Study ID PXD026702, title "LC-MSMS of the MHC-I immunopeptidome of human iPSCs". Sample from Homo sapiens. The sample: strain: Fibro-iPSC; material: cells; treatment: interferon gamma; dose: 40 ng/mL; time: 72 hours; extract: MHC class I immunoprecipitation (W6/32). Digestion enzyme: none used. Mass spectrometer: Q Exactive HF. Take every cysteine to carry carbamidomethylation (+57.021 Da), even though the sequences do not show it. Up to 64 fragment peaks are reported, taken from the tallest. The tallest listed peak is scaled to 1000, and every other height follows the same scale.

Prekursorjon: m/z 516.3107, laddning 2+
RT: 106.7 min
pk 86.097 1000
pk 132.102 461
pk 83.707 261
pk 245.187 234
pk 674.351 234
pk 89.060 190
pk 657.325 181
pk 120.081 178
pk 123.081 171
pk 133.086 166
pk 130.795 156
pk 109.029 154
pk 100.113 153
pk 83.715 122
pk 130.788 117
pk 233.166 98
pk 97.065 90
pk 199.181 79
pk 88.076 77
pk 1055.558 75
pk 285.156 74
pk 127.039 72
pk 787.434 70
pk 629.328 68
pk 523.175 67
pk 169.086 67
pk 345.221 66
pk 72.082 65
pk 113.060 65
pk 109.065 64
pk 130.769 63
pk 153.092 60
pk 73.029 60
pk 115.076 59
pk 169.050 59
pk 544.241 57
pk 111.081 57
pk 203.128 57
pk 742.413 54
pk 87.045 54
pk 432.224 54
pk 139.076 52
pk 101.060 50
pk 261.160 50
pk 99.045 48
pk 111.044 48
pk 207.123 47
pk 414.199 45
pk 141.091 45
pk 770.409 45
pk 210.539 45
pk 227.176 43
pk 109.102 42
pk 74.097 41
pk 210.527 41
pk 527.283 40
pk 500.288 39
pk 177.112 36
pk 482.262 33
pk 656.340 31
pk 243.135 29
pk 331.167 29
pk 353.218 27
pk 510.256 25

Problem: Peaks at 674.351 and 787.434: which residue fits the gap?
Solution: The difference is 113.083, which corresponds to leucine or isoleucine (L/I), residue mass 113.084.

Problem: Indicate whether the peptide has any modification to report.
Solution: The answer is no.

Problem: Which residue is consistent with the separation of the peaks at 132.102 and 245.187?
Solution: Delta = 113.085; match: leucine or isoleucine (L/I) (residue mass 113.084).

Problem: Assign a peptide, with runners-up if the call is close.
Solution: FLNGLEILL [high]

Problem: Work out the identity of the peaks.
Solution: 132.102 -> y1; 245.187 -> y2; 261.160 -> b2; 432.224 -> b4; 674.351 -> b6; 787.434 -> b7; 227.176 -> y2-H2O; 656.340 -> b6-H2O; 657.325 -> b6-NH3; 770.409 -> b7-NH3; 233.166 -> a2; 243.135 -> int(LE); 285.156 -> int(LNG); 414.199 -> int(NGLE); 86.097 -> imm L/I; 120.081 -> imm F

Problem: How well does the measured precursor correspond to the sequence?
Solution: Compared with the calculated m/z (516.3104), the error amounts to +0.5 ppm.

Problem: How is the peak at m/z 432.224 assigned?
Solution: The peak at m/z 432.224 is b4: the first 4 residues (FLNG), charge 1+.

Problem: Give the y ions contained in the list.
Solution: y1 and y2.

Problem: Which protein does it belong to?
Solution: Midasin (MDN1, Q9NU22), residues 3773 to 3781.